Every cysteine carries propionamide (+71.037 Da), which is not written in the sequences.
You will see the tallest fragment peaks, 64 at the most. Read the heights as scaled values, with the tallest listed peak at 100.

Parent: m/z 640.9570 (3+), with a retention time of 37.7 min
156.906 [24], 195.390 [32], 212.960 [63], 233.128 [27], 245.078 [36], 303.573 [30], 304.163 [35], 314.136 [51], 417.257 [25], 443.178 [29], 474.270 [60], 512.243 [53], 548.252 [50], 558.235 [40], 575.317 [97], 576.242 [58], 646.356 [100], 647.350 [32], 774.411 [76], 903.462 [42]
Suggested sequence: M[+15.9949]ASGGGVPTDEEQATGLER (prob. 90%)
Mods: oxidation on M1 | Elemental formula: C76H125N23O33S | Mass error: -2.0 ppm | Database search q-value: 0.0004 | From protein: Cytochrome c oxidase subunit 5B, mitochondrial (COX5B, P00428) | Protein positions: 31-49 | Neutral mass: 1919.849 Da | Order taken from the database: M1-V7, P8-E11, G16-L17, E18-R19
Assigned peaks: 245.078 (internal-DE) | 304.163 (y2) | 314.136 (internal-PTD) | 443.178 (internal-PTDE) | 474.270 (y4) | 548.252 (a7) | 558.235 (b7-H2O) | 575.317 (y5) | 576.242 (b7) | 646.356 (y6) | 774.411 (y7) | 903.462 (y8)

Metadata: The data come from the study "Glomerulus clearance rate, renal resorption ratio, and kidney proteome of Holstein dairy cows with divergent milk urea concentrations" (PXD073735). Sample: Bos taurus. The sample: strain: German Holstein; material: kidney cortex and medulla; medium: total mixed ration, 15% crude protein. The enzyme used for digestion was trypsin. Spectrometer: Q Exactive HF.